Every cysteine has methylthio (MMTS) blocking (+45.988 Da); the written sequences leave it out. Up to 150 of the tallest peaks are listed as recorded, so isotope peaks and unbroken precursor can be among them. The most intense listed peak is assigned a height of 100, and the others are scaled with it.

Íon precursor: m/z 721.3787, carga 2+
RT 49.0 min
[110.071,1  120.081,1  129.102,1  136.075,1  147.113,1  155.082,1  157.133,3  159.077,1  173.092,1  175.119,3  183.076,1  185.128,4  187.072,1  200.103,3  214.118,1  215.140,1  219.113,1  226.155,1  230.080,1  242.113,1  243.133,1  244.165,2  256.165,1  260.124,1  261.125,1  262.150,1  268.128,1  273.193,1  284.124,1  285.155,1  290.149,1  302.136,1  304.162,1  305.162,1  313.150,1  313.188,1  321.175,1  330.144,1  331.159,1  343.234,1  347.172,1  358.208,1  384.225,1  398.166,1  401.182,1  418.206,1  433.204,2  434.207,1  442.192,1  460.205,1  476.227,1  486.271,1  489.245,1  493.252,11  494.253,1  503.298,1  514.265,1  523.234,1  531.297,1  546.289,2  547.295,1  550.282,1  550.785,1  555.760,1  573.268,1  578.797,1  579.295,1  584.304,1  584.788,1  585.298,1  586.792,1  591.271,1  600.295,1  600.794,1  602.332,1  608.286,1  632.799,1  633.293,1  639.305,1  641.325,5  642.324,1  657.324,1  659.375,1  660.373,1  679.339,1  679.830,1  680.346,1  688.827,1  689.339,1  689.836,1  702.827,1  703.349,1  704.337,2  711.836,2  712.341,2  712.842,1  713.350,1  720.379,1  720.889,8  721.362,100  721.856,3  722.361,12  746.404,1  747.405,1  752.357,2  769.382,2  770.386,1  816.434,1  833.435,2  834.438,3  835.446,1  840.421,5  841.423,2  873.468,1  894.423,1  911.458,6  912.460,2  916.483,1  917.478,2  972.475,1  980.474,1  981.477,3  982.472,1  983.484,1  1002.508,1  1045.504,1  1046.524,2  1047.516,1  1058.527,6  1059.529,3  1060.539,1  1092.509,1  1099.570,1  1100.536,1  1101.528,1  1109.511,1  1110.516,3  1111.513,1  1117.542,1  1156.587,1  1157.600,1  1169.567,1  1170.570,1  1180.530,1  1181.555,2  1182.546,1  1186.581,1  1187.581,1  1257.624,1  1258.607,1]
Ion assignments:
y1 +K: 147.113
y2 +P: 244.165
y3 +N: 358.208
y5 +PE: 584.304
y6 +G: 641.325
y7 +Q: 769.382
y8 +A: 840.421
y9 +A: 911.458
y10 +F: 1058.527
y11 +Q: 1186.581
y12 +A: 1257.624
b2 +AL: 185.128
b3 +A: 256.165
b4 +Q: 384.225
b5 +F: 531.297
b6 +A: 602.332
y1-H2O: 129.102
y2-H2O: 226.155
y7-NH3: 752.357
y9-NH3: 894.423
y11-NH3: 1169.567
y11-H2O²⁺: 584.788
b5-NH3: 514.265
b6-NH3: 585.298
b12-NH3: 1181.555
a2: 157.133
a5: 503.298
GPE internal: 284.124
FAA internal: 290.149
LAQ internal: 313.188
AQF internal: 347.172
GPEN internal: 398.166
AQFA internal: 418.206
imm. F: 120.081
y6 13C: 642.324
y7 13C: 770.386
y8 13C: 841.423
y9 13C: 912.460
y10 13C: 1059.529
y10 13C2: 1060.539
y11-NH3 13C: 1170.570
y11 13C: 1187.581
Best candidate: ALAQFAAQGPENPK
How sure: confident
PTMs: none; Formula: C64H100N18O20; Share of listed intensity explained: 23%; Backbone bonds with an ion: 11 of 13; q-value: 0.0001; Measured neutral mass: 1440.743 Da; Order not shown by the fragments: A1-L2, P10-E11
Probable second peptide in the scan: TGTAEM(ox)SSILEER (2+, m/z 720.34): b2 159.077, y1 175.119, b3 260.124, y2 304.162, b4 331.159, y3 433.204, b5 460.205, y4 546.289, y5 659.375, y6 746.404, y7 833.435, y8 980.474, y9 1109.511

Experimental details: Source species: Rattus norvegicus. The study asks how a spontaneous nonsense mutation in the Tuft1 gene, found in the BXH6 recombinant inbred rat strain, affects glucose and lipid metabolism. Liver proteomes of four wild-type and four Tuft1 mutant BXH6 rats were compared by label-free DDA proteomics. Experimental condition: strain: BXH6 recombinant inbred; material: liver; genotype: Tuft1 nonsense mutant. The digest was prepared with trypsin. Mass spectrometer: Orbitrap Exploris 480. Fragmentation method: HCD.